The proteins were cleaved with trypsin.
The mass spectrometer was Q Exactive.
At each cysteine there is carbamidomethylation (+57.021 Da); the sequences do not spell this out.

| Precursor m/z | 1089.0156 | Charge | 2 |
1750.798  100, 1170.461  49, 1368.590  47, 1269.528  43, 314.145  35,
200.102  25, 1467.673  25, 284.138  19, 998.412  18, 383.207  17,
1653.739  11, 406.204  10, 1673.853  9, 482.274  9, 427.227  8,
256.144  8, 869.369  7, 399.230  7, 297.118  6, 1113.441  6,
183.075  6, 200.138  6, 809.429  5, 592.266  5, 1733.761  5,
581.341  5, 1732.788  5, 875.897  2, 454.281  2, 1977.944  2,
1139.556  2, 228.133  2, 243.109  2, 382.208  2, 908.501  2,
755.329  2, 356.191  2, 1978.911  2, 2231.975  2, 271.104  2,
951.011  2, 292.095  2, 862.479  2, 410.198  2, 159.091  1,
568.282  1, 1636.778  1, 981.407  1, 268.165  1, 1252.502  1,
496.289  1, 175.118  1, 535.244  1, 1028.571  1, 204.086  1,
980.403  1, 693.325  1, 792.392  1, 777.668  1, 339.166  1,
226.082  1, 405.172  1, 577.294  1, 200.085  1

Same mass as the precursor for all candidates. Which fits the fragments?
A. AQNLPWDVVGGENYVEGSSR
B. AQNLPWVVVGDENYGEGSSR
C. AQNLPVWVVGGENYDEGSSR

AQNLPWVVVGDENYGEGSSR, candidate B.

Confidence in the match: 0.99
Annotated peaks: {"y_16": 1750.798, "y_11": 1170.461, "y_13": 1368.590, "y_12": 1269.528, "b_3": 314.145, "b_2": 200.102, "y_14": 1467.673, "int. PW": 284.138, "y_9": 998.412, "int. PWV": 383.207, "y_15": 1653.739, "y_4": 406.204, "int. PWVV": 482.274, "b_4": 427.227, "int. PW-CO": 256.144, "y_8": 869.369, "a_4": 399.230, "b_3-NH3": 297.118, "y_10": 1113.441, "b_2-NH3": 183.075, "int. NL-CO": 200.138, "b_7": 809.429, "y_6": 592.266, "y_16-NH3": 1733.761, "int. PWVVV": 581.341, "y_16-H2O": 1732.788, "y_16^2+": 875.897, "y_18": 1977.944, "int. NL": 228.133, "int. QN": 243.109, "b_8": 908.501, "y_7": 755.329, "int. QNL": 356.191, "b_4-NH3": 410.198, "immonium W": 159.091, "y_9-H2O isotope": 981.407, "y_12-NH3": 1252.502, "int. LPWV": 496.289, "y_1": 175.118, "y_5": 535.244, "y_9-H2O": 980.403, "b_6-NH3": 693.325, "b_7-NH3": 792.392}